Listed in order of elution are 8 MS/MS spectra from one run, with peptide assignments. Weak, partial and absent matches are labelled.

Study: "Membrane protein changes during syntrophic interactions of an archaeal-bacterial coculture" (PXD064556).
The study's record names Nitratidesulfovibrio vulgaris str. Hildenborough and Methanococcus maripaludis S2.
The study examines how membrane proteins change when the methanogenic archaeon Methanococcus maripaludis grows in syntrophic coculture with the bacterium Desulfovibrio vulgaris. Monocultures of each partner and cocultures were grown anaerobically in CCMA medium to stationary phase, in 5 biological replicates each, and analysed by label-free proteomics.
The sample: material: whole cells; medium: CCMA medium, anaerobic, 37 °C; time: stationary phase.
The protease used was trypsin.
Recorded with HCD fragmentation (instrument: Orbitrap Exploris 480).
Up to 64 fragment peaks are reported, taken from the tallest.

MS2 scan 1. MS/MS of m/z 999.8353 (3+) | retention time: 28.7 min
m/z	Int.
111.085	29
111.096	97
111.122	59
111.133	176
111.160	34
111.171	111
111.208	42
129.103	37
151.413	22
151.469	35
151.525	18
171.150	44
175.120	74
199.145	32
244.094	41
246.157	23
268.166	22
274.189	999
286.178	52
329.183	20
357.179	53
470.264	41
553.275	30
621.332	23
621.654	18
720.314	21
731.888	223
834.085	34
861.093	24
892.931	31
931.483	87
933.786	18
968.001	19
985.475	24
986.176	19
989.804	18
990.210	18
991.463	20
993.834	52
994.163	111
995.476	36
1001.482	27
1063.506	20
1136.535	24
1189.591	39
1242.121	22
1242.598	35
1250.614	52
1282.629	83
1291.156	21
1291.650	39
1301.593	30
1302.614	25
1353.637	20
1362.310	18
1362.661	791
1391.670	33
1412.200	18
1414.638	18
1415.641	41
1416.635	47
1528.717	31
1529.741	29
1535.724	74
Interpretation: VVSMPSSSVFDRQDAAYRESVLPSDVR
Est. probability: 0.90
Modifications: none
Protein's organism: Nitratidesulfovibrio vulgaris
Order not shown by the fragments: M4-D11, R12-D14, A15-E19, S20-D25
Peak assignments: 171.15 is a(2) | 175.12 is y(1) | 199.15 is b(2) | 268.17 is b(3)-H2O | 274.19 is y(2) | 286.18 is b(3) | 731.89 is y(13) 2+ | 931.48 is y(16) 2+ | 933.79 is y(25) 3+ | 993.83 is precursor-H2O 3+ | 994.16 is precursor-NH3 3+ | 1063.51 is b(19) 2+ | 1136.54 is b(11) | 1282.63 is y(23)-NH3 2+ | 1362.66 is b(25) 2+ | 1391.67 is y(25)-NH3 2+ | 1412.20 is b(26) 2+ | 1535.72 is b(14)
Another precursor seems to contribute: GGEIIINGNAENYVGSAYR, charge 2, m/z 999.00; its peaks: 244.09 is b(3) | 357.18 is b(4) | 470.26 is b(5) | 553.28 is y(5) | 1414.64 is y(13)

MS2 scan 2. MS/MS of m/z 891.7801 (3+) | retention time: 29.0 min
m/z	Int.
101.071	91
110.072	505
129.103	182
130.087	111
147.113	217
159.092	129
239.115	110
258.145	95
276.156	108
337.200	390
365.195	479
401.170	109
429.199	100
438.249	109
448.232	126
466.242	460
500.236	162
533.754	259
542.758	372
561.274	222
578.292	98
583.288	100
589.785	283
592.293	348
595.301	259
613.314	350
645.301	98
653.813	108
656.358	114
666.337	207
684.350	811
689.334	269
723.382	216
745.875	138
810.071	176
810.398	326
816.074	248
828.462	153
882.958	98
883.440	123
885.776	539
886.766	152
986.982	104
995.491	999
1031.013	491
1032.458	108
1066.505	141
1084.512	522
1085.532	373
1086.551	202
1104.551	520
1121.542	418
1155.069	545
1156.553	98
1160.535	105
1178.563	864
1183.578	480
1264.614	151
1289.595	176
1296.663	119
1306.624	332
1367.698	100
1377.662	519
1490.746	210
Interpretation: GGLHTFAPSSEVIAQGPWDRAGYEK
Est. probability: 0.99
Modifications: none
Protein's organism: Nitratidesulfovibrio vulgaris
Order not shown by the fragments: G1-H4, P8-E11, P17-D19, R20-Y23
Peak assignments: 101.07 is Imm-Q | 110.07 is Imm-H | 129.10 is y(1)-H2O | 130.09 is y(1)-NH3 | 147.11 is y(1) | 159.09 is Imm-W | 239.12 is internal HT | 258.15 is y(2)-H2O | 276.16 is y(2) | 337.20 is a(4) | 365.20 is b(4) | 401.17 is internal PSSE | 438.25 is a(5) | 448.23 is b(5)-H2O | 466.24 is b(5) | 500.24 is internal PSSEV | 533.75 is b(11)-H2O 2+ | 542.76 is b(11) 2+ | 561.27 is y(9) 2+ | 583.29 is b(12)-H2O 2+ | 589.79 is y(10) 2+ | 592.29 is b(12) 2+ | 595.30 is b(6)-H2O | 613.31 is b(6) | 645.30 is y(11)-NH3 2+ | 653.81 is y(11) 2+ | 656.36 is a(7) | 666.34 is b(7)-H2O | 684.35 is b(7) | 689.33 is y(12) 2+ | 723.38 is y(6) | 745.88 is y(13) 2+ | 885.78 is precursor-H2O 3+ | 986.98 is y(18)-NH3 2+ | 995.49 is y(18) 2+ | 1031.01 is y(19) 2+ | 1066.51 is b(11)-H2O | 1084.51 is b(11) | 1104.55 is y(20) 2+ | 1121.54 is y(9) | 1155.07 is y(21) 2+ | 1178.56 is y(10) | 1183.58 is b(12) | 1289.60 is y(11)-NH3 | 1296.66 is b(13) | 1306.62 is y(11) | 1367.70 is b(14) | 1377.66 is y(12) | 1490.75 is y(13)

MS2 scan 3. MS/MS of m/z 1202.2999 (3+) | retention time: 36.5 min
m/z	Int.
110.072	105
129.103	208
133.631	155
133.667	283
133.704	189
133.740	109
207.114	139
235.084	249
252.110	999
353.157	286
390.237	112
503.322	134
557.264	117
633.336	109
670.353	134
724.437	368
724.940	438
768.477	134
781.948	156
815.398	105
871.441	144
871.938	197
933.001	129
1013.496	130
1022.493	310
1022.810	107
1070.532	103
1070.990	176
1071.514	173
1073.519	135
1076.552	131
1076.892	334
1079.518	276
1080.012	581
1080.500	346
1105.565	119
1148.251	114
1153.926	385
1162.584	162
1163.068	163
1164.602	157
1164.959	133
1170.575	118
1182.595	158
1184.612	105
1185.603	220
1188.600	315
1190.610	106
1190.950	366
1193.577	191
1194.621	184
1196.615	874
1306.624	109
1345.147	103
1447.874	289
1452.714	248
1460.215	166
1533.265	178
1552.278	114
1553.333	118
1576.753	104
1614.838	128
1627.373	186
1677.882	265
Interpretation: NHTFGNVLERPFSEIWDDPNIELLHKLKDK
Est. probability: 0.90
Modifications: none
Protein's organism: Nitratidesulfovibrio vulgaris
Order not shown by the fragments: N1-H2, G5-I15, W16-D17, P19-L24, H25-K26, K28-K30
Peak assignments: 110.07 is Imm-H | 129.10 is y(1)-H2O | 235.08 is b(2)-NH3 | 252.11 is b(2) | 353.16 is b(3) | 390.24 is y(3) | 503.32 is y(4) | 724.44 is y(12) 2+ | 724.94 is y(12) 2+ M+1 | 768.48 is y(6) | 781.95 is y(13) 2+ | 871.44 is b(15) 2+ | 871.94 is b(15) 2+ M+1 | 1070.99 is b(18)-NH3 2+ | 1079.52 is b(18) 2+ | 1080.01 is b(18) 2+ M+1 | 1196.62 is precursor-NH3 3+ | 1447.87 is y(12) | 1553.33 is y(26) 2+

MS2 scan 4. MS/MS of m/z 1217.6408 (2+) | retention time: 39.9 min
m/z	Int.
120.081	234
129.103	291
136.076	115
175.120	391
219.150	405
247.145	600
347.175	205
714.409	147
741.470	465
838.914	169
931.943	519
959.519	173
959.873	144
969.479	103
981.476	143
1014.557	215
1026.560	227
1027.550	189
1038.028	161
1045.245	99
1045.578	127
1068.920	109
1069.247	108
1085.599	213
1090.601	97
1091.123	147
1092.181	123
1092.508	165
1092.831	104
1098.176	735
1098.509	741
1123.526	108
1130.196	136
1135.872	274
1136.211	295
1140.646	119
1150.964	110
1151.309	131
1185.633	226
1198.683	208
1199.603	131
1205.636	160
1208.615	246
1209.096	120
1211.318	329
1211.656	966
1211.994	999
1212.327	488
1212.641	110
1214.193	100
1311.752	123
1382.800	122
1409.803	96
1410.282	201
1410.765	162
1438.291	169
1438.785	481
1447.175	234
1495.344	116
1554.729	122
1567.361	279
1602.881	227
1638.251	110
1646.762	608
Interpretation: VIM(+15.99)GYDDELALLAGTDPDILKR
Est. probability: 0.90
Modifications: oxidation on M3
Protein's organism: Nitratidesulfovibrio vulgaris
Order not shown by the fragments: V1-M3, G4-L9, G14-D16, P17-K21
Peak assignments: 136.08 is Imm-Y | 175.12 is y(1) | 741.47 is y(6) | 1014.56 is y(9) | 1038.03 is y(19) 2+ | 1085.60 is y(10) | 1185.63 is precursor-CH4SO 2+ | 1198.68 is y(11) | 1208.62 is precursor-H2O 2+ | 1311.75 is y(12) | 1382.80 is y(13)

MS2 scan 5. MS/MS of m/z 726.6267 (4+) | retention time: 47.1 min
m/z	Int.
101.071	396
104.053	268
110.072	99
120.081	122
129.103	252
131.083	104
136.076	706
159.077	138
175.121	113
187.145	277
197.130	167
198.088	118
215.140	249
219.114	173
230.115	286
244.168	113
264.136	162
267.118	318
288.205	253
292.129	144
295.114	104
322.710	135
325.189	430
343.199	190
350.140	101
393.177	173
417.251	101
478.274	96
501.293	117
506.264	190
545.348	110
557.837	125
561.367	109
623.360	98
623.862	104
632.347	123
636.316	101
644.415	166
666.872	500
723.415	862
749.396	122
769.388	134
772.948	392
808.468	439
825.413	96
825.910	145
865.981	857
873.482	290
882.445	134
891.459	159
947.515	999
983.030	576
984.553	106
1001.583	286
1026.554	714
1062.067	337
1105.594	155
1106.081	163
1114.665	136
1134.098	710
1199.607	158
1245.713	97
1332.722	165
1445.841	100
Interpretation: ITQYMGSASAYDAVLSMIKNDVKEIR
Est. probability: 0.99
Modifications: none
Protein's organism: Nitratidesulfovibrio vulgaris
Order not shown by the fragments: I1-T2, N20-D21
Peak assignments: 101.07 is Imm-Q | 104.05 is Imm-M | 131.08 is internal SA-CO | 136.08 is Imm-Y | 159.08 is internal SA | 175.12 is y(1) | 187.15 is a(2) | 197.13 is b(2)-H2O | 215.14 is b(2) | 230.12 is internal TQ | 264.14 is internal QY-CO | 267.12 is internal YM-CO | 288.21 is y(2) | 292.13 is internal QY | 295.11 is internal YM | 322.71 is y(5) 2+ | 325.19 is b(3)-H2O | 343.20 is b(3) | 393.18 is internal TQY | 417.25 is y(3) | 501.29 is y(8) 2+ | 506.26 is b(4) | 545.35 is y(4) | 557.84 is y(9) 2+ | 623.36 is y(10) 2+ | 623.86 is y(10) 2+ M+1 | 644.42 is y(5) | 666.87 is y(11) 2+ | 723.42 is y(12) 2+ | 772.95 is y(13) 2+ | 808.47 is y(14) 2+ | 865.98 is y(15) 2+ | 873.48 is y(7) | 947.52 is y(16) 2+ | 983.03 is y(17) 2+ | 984.55 is y(8)-NH3 | 1001.58 is y(8) | 1026.55 is y(18) 2+ | 1062.07 is y(19) 2+ | 1105.59 is y(20) 2+ | 1114.67 is y(9) | 1134.10 is y(21) 2+ | 1199.61 is y(22) 2+ | 1245.71 is y(10) | 1332.72 is y(11) | 1445.84 is y(12)

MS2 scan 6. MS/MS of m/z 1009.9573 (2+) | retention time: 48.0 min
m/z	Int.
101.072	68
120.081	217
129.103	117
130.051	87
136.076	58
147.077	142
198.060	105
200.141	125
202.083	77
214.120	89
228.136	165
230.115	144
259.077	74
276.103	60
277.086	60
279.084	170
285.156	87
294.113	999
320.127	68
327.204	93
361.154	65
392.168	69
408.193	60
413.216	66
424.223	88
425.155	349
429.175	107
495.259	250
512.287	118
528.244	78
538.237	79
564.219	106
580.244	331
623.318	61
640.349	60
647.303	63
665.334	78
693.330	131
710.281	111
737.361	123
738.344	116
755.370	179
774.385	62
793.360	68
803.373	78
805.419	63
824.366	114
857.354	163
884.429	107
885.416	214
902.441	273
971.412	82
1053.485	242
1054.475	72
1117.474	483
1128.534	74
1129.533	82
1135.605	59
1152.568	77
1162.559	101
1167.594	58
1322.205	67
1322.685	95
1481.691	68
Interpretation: QVVNAQDFPYFGDLMM(+15.99)Q
Est. probability: 0.99
Modifications: oxidation on M16
Protein's organism: Nitratidesulfovibrio vulgaris
Order not shown by the fragments: Q1-V2, N4-A5, P9-Y10, F11-D13
Peak assignments: 101.07 is a(1) | 120.08 is Imm-F | 130.05 is y(1)-NH3 | 136.08 is Imm-Y | 147.08 is y(1) | 200.14 is a(2) | 214.12 is internal VN | 228.14 is b(2) | 230.12 is y(2)-CH4SO | 276.10 is y(2)-H2O | 277.09 is y(2)-NH3 | 279.08 is internal MM(+15.99) | 285.16 is internal VNA | 294.11 is y(2) | 320.13 is internal FGD | 327.20 is b(3) | 361.15 is y(3)-CH4SO | 392.17 is internal LMM(+15.99) | 408.19 is internal FPY | 413.22 is internal VNAQ | 424.22 is b(4)-NH3 | 425.16 is y(3) | 429.18 is internal NAQD | 495.26 is b(5)-NH3 | 512.29 is b(5) | 538.24 is y(4) | 580.24 is internal PYFGD | 623.32 is b(6)-NH3 | 640.35 is b(6) | 693.33 is internal PYFGDL | 737.36 is b(7)-H2O | 738.34 is b(7)-NH3 | 755.37 is b(7) | 793.36 is y(7)-CH4SO | 857.35 is y(7) | 884.43 is b(8)-H2O | 885.42 is b(8)-NH3 | 902.44 is b(8) | 1117.47 is y(9) | 1162.56 is b(10)

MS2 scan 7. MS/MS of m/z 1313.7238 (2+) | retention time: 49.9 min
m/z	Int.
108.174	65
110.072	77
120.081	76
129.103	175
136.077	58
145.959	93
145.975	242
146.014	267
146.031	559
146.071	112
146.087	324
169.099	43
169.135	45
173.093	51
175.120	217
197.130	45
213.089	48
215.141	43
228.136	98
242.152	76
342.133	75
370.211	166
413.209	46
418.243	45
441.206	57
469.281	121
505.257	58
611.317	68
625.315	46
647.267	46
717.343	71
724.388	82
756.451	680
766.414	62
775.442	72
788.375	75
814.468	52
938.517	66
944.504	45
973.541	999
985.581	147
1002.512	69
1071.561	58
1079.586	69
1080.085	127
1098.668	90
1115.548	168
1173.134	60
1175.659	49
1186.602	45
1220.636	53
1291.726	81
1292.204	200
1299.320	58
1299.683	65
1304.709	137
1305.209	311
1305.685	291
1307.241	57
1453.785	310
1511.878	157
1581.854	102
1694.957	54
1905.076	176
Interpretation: AAVQVPDATFDAWRLPLPFLATAR
Est. probability: 0.90
Modifications: none
Protein's organism: Nitratidesulfovibrio vulgaris
Order not shown by the fragments: A1-V3, P6-D7, A8-D11, W13-R14, P16-L17, P18-L20, A21-A23
Peak assignments: 120.08 is Imm-F | 169.14 is internal VP-CO | 173.09 is internal AT | 175.12 is y(1) | 197.13 is internal VP | 213.09 is internal PD | 228.14 is internal VQ | 242.15 is b(3) | 370.21 is b(4) | 418.24 is y(4) | 469.28 is b(5) | 647.27 is internal PDATFD | 756.45 is y(13) 2+ | 775.44 is y(7) | 973.54 is y(17) 2+ | 985.58 is y(9) | 1079.59 is y(19) 2+ | 1080.09 is y(19) 2+ M+1 | 1098.67 is y(10) | 1115.55 is b(11) | 1186.60 is b(12) | 1304.71 is precursor-H2O 2+ | 1305.21 is precursor-NH3 2+ | 1511.88 is y(13)

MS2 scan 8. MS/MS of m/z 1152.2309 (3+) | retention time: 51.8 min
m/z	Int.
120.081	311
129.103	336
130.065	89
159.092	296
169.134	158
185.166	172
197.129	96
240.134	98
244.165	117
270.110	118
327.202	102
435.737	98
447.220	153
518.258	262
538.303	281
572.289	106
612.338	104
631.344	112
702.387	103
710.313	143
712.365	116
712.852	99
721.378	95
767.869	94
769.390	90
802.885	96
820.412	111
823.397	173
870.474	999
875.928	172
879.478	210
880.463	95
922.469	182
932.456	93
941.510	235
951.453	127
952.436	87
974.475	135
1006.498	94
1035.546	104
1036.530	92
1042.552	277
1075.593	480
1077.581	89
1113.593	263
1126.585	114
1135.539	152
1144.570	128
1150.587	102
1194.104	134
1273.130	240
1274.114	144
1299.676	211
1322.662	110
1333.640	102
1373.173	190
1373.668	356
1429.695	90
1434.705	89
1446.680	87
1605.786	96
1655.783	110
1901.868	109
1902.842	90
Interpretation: EYKHPAGLMDVLSIPEMDETYLVLFDESGR
Est. probability: 0.60
Other contenders: something else (0.40)
Peak assignments: 120.08 is Imm-F | 710.31 is y(6) | 712.37 is b(13)-H2O 2+ | 712.85 is b(13)-NH3 2+ | 769.39 is b(14)-NH3 2+ | 823.40 is y(7) | 922.47 is y(8) | 1035.55 is y(9) | 1299.68 is y(11) | 1373.17 is b(24) 2+ | 1373.67 is b(24) 2+ M+1